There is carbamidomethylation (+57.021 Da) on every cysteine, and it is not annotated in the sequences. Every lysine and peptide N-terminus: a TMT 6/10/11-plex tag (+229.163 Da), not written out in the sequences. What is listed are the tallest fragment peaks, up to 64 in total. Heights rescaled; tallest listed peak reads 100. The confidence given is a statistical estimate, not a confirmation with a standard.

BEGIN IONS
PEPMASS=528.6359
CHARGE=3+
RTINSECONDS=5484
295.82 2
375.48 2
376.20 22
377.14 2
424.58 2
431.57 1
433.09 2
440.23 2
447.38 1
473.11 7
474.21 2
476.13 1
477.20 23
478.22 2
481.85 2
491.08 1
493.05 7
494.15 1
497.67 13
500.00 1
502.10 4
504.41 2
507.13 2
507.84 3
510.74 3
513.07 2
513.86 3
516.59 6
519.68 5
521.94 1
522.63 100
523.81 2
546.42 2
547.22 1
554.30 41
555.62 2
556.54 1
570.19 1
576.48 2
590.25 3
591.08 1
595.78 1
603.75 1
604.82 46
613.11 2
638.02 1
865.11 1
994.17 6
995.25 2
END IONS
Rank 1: TYLEEELTK (98%)
Mods: only the fixed ones
Molecular formula: C66[13C]8H120N12[15N]2O23
Monoisotopic mass: 1582.8860 Da
Precursor error: -0.1 ppm
Intensity explained: 74%
Bonds covered: 3 of 8
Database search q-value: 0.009
Order not fixed by the main ion series: T1-E6
Fragment ions: y1 376.20; y1 isotope 377.14; y2 477.20; y2 isotope 478.22; b6^2+ 497.67; p-H2O^3+ 522.63; b7^2+ 554.30; y3 590.25; y3 isotope 591.08; b8^2+ 604.82

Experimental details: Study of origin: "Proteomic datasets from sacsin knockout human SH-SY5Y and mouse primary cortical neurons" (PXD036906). Derived from Mus musculus. Digestion enzyme: trypsin. Fragmentation used: CID. Fragment masses are of low resolution, good to about 0.5 m/z.